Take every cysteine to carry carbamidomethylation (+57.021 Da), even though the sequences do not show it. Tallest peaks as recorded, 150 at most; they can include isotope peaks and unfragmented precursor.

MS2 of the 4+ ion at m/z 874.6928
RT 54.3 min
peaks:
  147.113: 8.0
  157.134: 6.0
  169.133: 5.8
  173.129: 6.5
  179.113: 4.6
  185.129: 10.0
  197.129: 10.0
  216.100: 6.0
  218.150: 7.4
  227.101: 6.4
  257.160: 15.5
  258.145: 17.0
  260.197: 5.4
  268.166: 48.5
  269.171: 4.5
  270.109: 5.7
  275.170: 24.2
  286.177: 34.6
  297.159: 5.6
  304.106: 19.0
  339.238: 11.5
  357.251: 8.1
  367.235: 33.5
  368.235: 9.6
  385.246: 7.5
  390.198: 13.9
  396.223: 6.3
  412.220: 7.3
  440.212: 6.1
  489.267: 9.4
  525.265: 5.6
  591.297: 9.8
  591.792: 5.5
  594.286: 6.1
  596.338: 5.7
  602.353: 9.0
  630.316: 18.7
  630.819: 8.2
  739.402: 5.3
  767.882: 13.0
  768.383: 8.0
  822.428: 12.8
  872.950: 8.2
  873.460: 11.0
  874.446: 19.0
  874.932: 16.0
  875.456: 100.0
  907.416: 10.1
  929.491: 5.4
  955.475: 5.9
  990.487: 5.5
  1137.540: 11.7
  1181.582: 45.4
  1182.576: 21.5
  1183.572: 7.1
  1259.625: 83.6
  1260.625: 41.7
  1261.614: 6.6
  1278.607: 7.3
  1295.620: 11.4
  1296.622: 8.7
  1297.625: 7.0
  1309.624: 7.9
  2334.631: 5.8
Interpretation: VPAQEGQDASGARPAVPLLGSQANPEDTHLVDQK (confidence 90%)
Mods: none
Monoisotopic mass: 3494.7390 Da
Precursor error: +0.9 ppm
Share of listed intensity explained: 41%
Bond coverage: 16 of 33
Protein's organism: Bos taurus
Precursor neutral mass: 3494.742 Da
Order taken from the database: V1-P2, G6-V16, P17-L18, G20-A23, P25-E26, D27-T28
Explained peaks: 268.166 b3, 1181.582 y10, 275.170 y2, 1182.576 y10 13C, 258.145 y2-NH3, 257.160 y2-H2O, 390.198 y3, 767.882 b16(2+), 1295.620 y11, 873.460 b18(2+) 13C, 197.129 b2, 591.297 y10(2+), 489.267 y4, 602.353 y5, 1296.622 y11 13C, 872.950 b18(2+), 147.113 y1, 768.383 b16(2+) 13C, 1278.607 y11-NH3, 412.220 y7-NH3(2+), 1183.572 y10 13C2, 1297.625 y11 13C2, 227.101 int. PE, 396.223 b4, 955.475 y8, 169.133 a2, 596.338 int. PLLGSQ, 525.265 b5, 929.491 b19(2+), 739.402 y6, 269.171 b3 13C

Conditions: The biological material was derived from Bos taurus. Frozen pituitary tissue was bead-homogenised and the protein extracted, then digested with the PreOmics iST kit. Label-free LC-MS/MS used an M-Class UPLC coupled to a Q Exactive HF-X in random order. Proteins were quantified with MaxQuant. Sample conditions: material: anterior pituitary; time: 21 weeks of age. The proteins underwent trypsin digestion. Fragmentation: HCD.